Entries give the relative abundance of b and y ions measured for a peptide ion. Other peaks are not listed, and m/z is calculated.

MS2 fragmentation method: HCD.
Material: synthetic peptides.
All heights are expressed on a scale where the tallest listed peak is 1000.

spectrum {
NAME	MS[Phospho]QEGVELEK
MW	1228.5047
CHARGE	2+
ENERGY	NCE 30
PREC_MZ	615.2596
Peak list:
147.113;490 "y_1"
276.155;190 "y_2"
299.046;80 "b_2"
389.239;300 "y_3"
518.282;440 "y_4"
617.350;100 "y_5"
674.372;1000 "y_6"
803.415;820 "y_7"
931.473;120 "y_8"
1098.471;80 "y_9"
}

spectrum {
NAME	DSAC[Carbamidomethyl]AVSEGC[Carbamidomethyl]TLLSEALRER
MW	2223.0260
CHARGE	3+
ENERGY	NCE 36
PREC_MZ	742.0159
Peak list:
175.119;110 "y_1"
203.066;90 "b_2"
274.103;60 "b_3"
304.162;20 "y_2"
434.134;40 "b_4"
487.275;20 "y_8 2+"
505.171;50 "b_5"
543.817;20 "y_9 2+"
594.341;30 "y_10 2+"
644.384;40 "y_5"
674.356;30 "y_11 2+"
702.867;320 "y_12 2+"
767.388;130 "y_13 2+"
773.426;10 "y_6"
810.904;1000 "y_14 2+"
860.438;650 "y_15 2+"
895.957;570 "y_16 2+"
973.543;30 "y_8"
975.972;280 "y_17 2+"
1011.491;60 "y_18 2+"
}

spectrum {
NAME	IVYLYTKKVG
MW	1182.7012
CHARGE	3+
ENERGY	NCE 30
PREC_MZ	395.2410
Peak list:
175.108;110 "y_2"
213.160;240 "b_2"
266.676;30 "y_5 2+"
303.203;420 "y_3"
348.208;320 "y_6 2+"
376.223;180 "b_3"
404.750;450 "y_7 2+"
431.298;230 "y_4"
486.282;700 "y_8 2+"
532.345;480 "y_5"
535.816;240 "y_9 2+"
695.409;1000 "y_6"
808.493;490 "y_7"
971.556;70 "y_8"
}

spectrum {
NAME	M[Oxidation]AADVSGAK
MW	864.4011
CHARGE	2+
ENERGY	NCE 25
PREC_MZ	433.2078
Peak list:
147.113;143 "y_1"
218.150;48 "y_2"
219.080;333 "b_2"
275.171;119 "y_3"
290.117;95 "b_3"
362.203;381 "y_4"
461.272;214 "y_5"
576.299;428 "y_6"
647.336;1000 "y_7"
718.373;333 "y_8"
}

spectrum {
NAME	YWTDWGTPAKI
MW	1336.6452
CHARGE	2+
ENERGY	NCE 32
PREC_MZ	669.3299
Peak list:
132.102;50 "y_1"
260.197;350 "y_2"
331.234;80 "y_3"
350.150;430 "b_2"
428.287;1000 "y_4"
451.198;40 "b_3"
529.334;110 "y_5"
566.225;40 "b_4"
586.356;210 "y_6"
772.435;360 "y_7"
809.325;20 "b_6"
887.462;250 "y_8"
910.373;30 "b_7"
988.510;810 "y_9"
1174.589;90 "y_10"
}

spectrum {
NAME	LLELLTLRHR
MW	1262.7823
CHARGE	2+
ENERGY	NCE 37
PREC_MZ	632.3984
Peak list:
175.119;623 "y_1"
227.175;1000 "b_2"
312.178;115 "y_2"
356.218;312 "b_3"
454.793;197 "y_7 2+"
519.314;131 "y_8 2+"
575.856;115 "y_9 2+"
581.363;49 "y_4"
682.411;98 "y_5"
952.619;115 "b_8"
1037.621;131 "y_8"
1089.678;115 "b_9"
}

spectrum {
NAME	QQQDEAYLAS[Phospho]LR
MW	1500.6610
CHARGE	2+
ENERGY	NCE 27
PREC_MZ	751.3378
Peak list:
175.119;500 "y_1"
257.124;790 "b_2"
288.203;430 "y_2"
455.201;620 "y_3"
526.238;430 "y_4"
623.279;180 "y_10 2+"
639.323;930 "y_5"
802.386;1000 "y_6"
873.423;800 "y_7"
1002.466;310 "y_8"
1117.493;400 "y_9"
1245.551;190 "y_10"
}